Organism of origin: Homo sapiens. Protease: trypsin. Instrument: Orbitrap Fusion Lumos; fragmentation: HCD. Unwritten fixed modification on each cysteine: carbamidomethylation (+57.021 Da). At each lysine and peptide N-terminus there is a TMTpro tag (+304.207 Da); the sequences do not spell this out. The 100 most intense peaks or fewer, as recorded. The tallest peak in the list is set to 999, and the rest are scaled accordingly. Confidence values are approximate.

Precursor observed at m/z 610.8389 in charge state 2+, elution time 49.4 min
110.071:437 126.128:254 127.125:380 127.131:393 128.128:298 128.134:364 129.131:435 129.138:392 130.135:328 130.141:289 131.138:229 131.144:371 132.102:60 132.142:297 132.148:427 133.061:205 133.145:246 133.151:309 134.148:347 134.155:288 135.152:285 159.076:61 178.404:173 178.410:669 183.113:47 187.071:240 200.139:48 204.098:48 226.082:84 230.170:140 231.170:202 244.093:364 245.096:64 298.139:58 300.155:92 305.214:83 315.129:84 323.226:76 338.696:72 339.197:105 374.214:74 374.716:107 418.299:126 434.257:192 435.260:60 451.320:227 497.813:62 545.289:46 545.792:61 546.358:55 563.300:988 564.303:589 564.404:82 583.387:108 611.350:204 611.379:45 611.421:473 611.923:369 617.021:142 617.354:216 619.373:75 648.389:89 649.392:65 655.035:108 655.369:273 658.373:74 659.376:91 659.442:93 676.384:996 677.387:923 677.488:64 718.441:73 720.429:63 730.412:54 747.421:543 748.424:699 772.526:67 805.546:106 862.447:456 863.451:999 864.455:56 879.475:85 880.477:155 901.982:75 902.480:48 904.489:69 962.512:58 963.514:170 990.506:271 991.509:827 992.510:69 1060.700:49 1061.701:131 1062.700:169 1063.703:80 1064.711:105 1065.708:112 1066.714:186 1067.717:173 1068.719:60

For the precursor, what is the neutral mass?
The m/z less the proton mass (1.00728), all multiplied by 2, is 1219.663 Da.

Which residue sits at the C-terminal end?
That is leucine or isoleucine (L/I).

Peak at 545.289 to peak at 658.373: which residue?
Here the gap is 113.084, a match for leucine or isoleucine (L/I) with its residue mass of 113.084.

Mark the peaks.
m/z 126.128: reporter
m/z 127.125: reporter
m/z 127.131: reporter
m/z 128.128: reporter
m/z 128.134: reporter
m/z 129.131: reporter
m/z 129.138: reporter
m/z 130.135: reporter
m/z 130.141: reporter
m/z 131.138: reporter
m/z 131.144: reporter
m/z 132.142: reporter
m/z 132.148: reporter
m/z 133.145: reporter
m/z 133.151: reporter
m/z 134.148: reporter
m/z 134.155: reporter
m/z 135.152: reporter
m/z 231.170: y2
m/z 300.155: internal LAD
m/z 305.214: tag ion
m/z 315.129: internal ADQ
m/z 434.257: b1
m/z 435.260: b1 isotope
m/z 545.289: y5
m/z 563.300: b2
m/z 564.303: b2 isotope
m/z 648.389: a3
m/z 649.392: a3 isotope
m/z 658.373: y6
m/z 676.384: b3
m/z 747.421: b4
m/z 862.447: b5
m/z 962.512: a6
m/z 990.506: b6

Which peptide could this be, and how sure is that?
EELADQVL
ID confidence: 0.98
Other possibilities: none

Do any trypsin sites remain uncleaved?
Count: 0.

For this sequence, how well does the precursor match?
The calculated m/z equals 610.8383; accordingly, the error equals +1.0 ppm.